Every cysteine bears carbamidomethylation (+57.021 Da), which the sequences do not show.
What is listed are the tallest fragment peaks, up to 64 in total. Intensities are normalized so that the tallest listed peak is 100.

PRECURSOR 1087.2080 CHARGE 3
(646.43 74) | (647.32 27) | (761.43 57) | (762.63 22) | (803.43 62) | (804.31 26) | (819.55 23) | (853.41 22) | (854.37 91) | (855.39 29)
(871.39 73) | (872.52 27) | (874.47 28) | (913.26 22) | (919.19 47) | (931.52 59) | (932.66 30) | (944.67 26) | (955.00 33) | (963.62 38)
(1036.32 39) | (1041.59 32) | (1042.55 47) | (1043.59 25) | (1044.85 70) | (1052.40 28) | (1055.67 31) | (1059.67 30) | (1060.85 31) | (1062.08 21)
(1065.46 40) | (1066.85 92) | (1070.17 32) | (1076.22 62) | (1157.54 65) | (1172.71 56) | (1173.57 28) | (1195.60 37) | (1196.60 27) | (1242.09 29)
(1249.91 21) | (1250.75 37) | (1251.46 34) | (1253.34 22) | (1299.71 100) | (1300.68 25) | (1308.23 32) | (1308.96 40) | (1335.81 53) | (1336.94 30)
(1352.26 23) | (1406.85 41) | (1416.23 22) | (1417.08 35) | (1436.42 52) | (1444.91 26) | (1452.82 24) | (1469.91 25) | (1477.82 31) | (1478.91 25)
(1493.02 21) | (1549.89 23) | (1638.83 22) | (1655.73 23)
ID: QREEQAEPDGTEVADKAAYLQGLNSADLLK (0.90)
PTMs: none | Calculated monoisotopic mass: 3258.6004 Da | Mass error: +0.5 ppm | Matched intensity: 25% | Bond coverage: 6 of 29 | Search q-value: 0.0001 | Neutral mass: 3258.602 Da | Residues the ladder does not order: Q1-E7, P8-G10, T11-D15, K16-A18, Y19-L23, S25-K30
Marked peaks:
mz,ion
646.43,y6+
871.39,b7+
1044.85,b19++ or y29+++
803.43,y15++
1065.46,b9-H2O+
963.62,b18++
1195.60,y23++
1250.75,b23++
1060.85,y20++
1242.09,b23-NH3++ or b23-H2O++
647.32,y6+ 13C
872.52,b7+ 13C
1655.73,b15+
819.55,b15-H2O++
853.41,b7-H2O+

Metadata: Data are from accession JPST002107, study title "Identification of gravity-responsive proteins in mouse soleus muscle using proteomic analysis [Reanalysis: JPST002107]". Organism: Mus musculus. Digestion protease: trypsin. Source instrument: LTQ Orbitrap Elite. Fragments were measured at unit resolution, so match them within 0.5 m/z.